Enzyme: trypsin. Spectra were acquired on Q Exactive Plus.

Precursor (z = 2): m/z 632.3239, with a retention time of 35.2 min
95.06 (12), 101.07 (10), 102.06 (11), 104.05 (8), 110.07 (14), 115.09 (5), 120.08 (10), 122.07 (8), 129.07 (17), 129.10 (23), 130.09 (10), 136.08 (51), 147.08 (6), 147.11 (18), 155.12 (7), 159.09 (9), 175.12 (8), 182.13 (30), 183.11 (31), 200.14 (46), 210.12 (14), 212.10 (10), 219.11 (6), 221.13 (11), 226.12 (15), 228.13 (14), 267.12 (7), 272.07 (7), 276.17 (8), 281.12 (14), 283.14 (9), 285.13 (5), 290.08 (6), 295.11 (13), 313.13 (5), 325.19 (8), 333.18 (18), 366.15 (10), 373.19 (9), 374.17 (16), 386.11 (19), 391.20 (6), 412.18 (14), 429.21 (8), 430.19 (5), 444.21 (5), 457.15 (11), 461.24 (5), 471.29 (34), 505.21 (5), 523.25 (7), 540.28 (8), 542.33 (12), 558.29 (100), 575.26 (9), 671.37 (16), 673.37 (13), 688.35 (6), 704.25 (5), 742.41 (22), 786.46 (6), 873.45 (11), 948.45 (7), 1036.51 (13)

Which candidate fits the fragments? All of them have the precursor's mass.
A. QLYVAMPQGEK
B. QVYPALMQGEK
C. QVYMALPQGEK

Answer: C (QVYMALPQGEK). Matched b and y ions by option: 4 for A, 7 for B and 9 for C.

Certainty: 99%
Identified fragments: 101.07 is a1 | 102.06 is immonium E | 104.05 is immonium M | 129.10 is y1-H2O | 130.09 is y1-NH3 | 136.08 is immonium Y | 147.11 is y1 | 200.14 is a2 | 210.12 is b2-H2O | 226.12 is int. PQ | 228.13 is b2 | 283.14 is int. PQG | 333.18 is y3 | 366.15 is int. YMA | 373.19 is b3-H2O | 374.17 is b3-NH3 | 391.20 is b3 | 412.18 is int. PQGE | 444.21 is y4-NH3 | 505.21 is b4-NH3 | 540.28 is y5-H2O | 558.29 is y5 | 575.26 is b5-H2O | 671.37 is y6 | 688.35 is b6-H2O | 742.41 is y7 | 873.45 is y8 | 1036.51 is y9